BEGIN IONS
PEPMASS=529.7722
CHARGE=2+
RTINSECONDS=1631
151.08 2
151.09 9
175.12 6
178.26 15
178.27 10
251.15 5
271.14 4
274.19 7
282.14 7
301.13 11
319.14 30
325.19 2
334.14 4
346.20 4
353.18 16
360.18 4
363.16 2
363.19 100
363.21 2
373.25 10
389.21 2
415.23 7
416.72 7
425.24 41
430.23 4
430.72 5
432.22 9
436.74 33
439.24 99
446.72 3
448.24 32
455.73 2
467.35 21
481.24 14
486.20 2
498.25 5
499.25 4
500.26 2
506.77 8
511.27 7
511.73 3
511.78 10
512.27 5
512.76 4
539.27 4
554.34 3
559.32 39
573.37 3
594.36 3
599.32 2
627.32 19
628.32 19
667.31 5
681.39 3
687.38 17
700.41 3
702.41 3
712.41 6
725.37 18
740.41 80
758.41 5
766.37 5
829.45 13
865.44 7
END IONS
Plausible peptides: {"GENRAVIHY": "99%"}
PTMs: none
Calculated mass: 1057.5305 Da
Mass error: -0.6 ppm
Intensity explained: 35%
Cleavages seen: 4 of 8
Source protein: Actin-related protein 2/3 complex subunit 2 (ARPC2, O15144)
Residues: 138-146
Species: Homo sapiens
Neutral mass: 1057.530 Da
Fragment ions:
y(2) 319.14
y(3) 432.22
y(7)++ 436.74
b(6) 627.32
b(7) 740.41
b(8)++ 439.24
y(2)-H2O 301.13
b(8)-H2O++ 430.23
b(8)-NH3++ 430.72
a(6) 599.32
a(7) 712.41

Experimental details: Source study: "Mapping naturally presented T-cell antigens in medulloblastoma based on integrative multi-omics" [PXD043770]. Organism: Homo sapiens. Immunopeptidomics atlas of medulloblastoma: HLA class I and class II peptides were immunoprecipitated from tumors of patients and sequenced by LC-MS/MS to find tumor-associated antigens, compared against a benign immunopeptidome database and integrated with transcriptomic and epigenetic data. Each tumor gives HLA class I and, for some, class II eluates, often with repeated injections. Sample details: material: brain tumor tissue; clinical group: medulloblastoma; extract: HLA class I immunoprecipitation (W6/32). Prep note: protease digestion skipped. Recorded with CID fragmentation (instrument: Orbitrap Fusion Lumos).